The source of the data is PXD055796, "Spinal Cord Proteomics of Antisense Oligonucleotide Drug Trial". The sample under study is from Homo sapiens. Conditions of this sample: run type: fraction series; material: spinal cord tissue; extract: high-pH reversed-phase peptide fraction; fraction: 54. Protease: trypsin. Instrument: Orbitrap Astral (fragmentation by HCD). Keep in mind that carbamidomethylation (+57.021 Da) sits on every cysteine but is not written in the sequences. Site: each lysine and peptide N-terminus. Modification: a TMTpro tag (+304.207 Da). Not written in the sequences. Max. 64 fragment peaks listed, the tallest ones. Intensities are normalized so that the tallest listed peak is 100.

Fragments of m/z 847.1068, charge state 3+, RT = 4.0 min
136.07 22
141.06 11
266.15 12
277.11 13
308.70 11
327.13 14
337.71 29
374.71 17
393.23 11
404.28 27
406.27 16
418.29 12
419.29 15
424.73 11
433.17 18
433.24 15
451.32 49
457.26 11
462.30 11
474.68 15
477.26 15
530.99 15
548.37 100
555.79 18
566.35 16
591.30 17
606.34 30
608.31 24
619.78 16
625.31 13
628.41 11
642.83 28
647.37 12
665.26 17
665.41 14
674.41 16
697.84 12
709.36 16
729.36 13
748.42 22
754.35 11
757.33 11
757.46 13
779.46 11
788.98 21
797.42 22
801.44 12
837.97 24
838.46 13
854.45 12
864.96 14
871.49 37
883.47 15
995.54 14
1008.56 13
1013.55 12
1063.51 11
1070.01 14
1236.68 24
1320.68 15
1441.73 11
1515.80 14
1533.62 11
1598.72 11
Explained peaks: [(404.28, "b1"), (451.32, "y1"), (566.35, "y2"), (606.34, "b3"), (665.41, "y3"), (779.46, "y4"), (871.49, "b6"), (995.54, "b8-H2O"), (1008.56, "y7"), (1013.55, "b8")]
Sequence: VDSPPAAADSNTTAASNVDK
P(correct): 90%
Bonds covered: 9 of 19
Protein: Girdin (CCDC88A, Q3V6T2)
Neutral mass: 2538.299 Da
Termini: one end was not made by the enzyme
Residues the ladder does not order: D2-S3, P4-A6, D9-T13, A14-S16